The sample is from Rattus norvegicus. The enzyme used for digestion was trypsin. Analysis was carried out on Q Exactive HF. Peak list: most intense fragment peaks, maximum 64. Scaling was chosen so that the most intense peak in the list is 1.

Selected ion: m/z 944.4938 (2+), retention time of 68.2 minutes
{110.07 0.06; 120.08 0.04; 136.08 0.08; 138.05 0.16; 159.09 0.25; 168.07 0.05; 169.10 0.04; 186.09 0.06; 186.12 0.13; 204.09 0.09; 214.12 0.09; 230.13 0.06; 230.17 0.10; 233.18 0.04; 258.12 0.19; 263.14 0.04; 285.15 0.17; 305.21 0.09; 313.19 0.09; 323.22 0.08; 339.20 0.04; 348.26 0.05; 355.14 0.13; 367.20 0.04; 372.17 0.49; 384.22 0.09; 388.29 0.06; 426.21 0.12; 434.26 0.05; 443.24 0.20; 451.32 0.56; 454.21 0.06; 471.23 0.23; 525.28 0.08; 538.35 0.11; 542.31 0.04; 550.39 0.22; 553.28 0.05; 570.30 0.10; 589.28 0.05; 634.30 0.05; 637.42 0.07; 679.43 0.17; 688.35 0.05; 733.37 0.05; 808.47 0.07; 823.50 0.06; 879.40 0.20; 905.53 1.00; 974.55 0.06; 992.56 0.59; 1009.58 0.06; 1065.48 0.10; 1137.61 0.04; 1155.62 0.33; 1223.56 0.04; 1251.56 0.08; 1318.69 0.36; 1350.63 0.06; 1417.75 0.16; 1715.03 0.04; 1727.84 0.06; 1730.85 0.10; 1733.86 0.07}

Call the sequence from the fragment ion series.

With a charge of 2+, the precursor at m/z 944.4938 amounts to 1886.973 Da as a neutral molecule.

Take water plus a proton (19.018) as the start and read the y series from the C-terminus:
y1 451.32: +432.30 = K(+304.21)
y2 550.39: +99.07 = V
y3 679.43: +129.04 = E
y4 808.47: +129.04 = E
y5 905.53: +97.06 = P
y6 992.56: +87.03 = S
y7 1155.62: +163.06 = Y
y8 1318.69: +163.07 = Y
y9 1417.75: +99.06 = V
Last y ion to whole peptide (MH+): 470.23 = an unresolved gap

With a proton (1.007) as the starting point, the b ladder from the N-terminus reads:
b2 258.12: +257.11 = maybe A + W, or E + Q; order not shown
b3 372.17: +114.05 = N
b4 471.23: +99.06 = V
b5 570.30: +99.07 = V
b6 733.37: +163.07 = Y

So far the sequence reads [257.11]NVVYYSPEEVK[TMTpro], with masses in place of the unread parts.

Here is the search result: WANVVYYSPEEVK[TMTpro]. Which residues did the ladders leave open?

257.11 = WA (calculated 257.116)
Calculated mass 1886.974 Da; observed 1886.973 Da.

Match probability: 99%
Annotation:
- 905.53: y5+
- 992.56: y6+
- 451.32: y1+
- 372.17: b3+
- 1318.69: y8+
- 1155.62: y7+
- 159.09: W immonium
- 471.23: b4+
- 550.39: y2+
- 443.24: a4+
- 879.40: b7-NH3+
- 258.12: b2+
- 285.15: internal ANV
- 679.43: y3+
- 1417.75: y9+
- 186.12: internal NV-CO
- 355.14: b3-NH3+
- 570.30: b5+
- 313.19: internal NVV
- 214.12: internal NV
- 384.22: internal ANVV
- 305.21: intact tag
- 136.08: Y immonium
- 808.47: y4+
- 454.21: b4-NH3+
- 186.09: internal AN
- 974.55: y6-H2O+
- 230.13: a2+
- 733.37: b6+
- 553.28: b5-NH3+
- 1137.61: y7-H2O+
- 542.31: a5+
- 263.14: internal VY